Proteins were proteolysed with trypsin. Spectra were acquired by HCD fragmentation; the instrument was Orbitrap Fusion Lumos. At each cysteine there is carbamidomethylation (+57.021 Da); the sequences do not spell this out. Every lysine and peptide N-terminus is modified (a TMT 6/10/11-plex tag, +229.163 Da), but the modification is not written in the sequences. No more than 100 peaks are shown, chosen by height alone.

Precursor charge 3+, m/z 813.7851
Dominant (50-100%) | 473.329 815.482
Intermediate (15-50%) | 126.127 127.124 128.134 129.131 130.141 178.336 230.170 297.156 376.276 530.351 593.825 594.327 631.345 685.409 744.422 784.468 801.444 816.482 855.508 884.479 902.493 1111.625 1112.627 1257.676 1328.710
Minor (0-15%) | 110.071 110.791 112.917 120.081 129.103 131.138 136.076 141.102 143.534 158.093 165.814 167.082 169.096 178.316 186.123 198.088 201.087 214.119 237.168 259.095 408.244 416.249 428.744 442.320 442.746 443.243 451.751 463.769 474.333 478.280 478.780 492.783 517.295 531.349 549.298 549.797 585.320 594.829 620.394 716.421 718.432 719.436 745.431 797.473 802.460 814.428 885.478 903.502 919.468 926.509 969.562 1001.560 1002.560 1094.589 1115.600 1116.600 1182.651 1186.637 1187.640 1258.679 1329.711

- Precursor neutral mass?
  2438.333 Da; that is (m/z − 1.00728) times 3.

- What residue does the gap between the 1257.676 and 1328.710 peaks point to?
  Subtraction gives 71.034, which matches the residue mass of alanine (A) (71.037).

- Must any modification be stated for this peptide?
  Nope.

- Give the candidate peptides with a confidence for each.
  WTNLGTVNAAAPAQPSTGPK (0.99)

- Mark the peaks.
  126.127 [reporter]; 127.124 [reporter]; 128.134 [reporter]; 129.131 [reporter]; 130.141 [reporter]; 131.138 [reporter]; 141.102 [int AP-CO]; 169.096 [int AP]; 186.123 [int VN-CO]; 214.119 [int VN]; 230.170 [whole tag]; 237.168 [y2++]; 297.156 [int PAQ]; 376.276 [y1+]; 408.244 [y6++]; 416.249 [b1+]; 473.329 [y2+]; 474.333 [y2+ iso1]; 517.295 [b2+]; 530.351 [y3+]; 631.345 [b3+]; 718.432 [y5+]; 719.436 [y5+ iso1]; 744.422 [b4+]; 745.431 [b4+ iso1]; 797.473 [y6-H2O+]; 801.444 [b5+]; 815.482 [y6+]; 816.482 [y6+ iso1]; 884.479 [b6-H2O+]; 885.478 [b6-H2O+ iso1]; 902.493 [b6+]; 903.502 [b6+ iso1]; 926.509 [y7-NH3+]; 1001.560 [b7+]; 1002.560 [b7+ iso1]; 1094.589 [y9-NH3+]; 1111.625 [y9+]; 1112.627 [y9+ iso1]; 1115.600 [b8+]; 1116.600 [b8+ iso1]; 1182.651 [y10+]; 1186.637 [b9+]; 1187.640 [b9+ iso1]; 1257.676 [b10+]; 1258.679 [b10+ iso1]; 1328.710 [b11+]; 1329.711 [b11+ iso1]

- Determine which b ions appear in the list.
  b1, b2, b3, b4, b5, b6, b7, b8, b9, b10 and b11.

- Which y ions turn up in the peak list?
  y1, y2, y3, y5, y6, y9 and y10.

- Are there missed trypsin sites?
  Zero missed sites.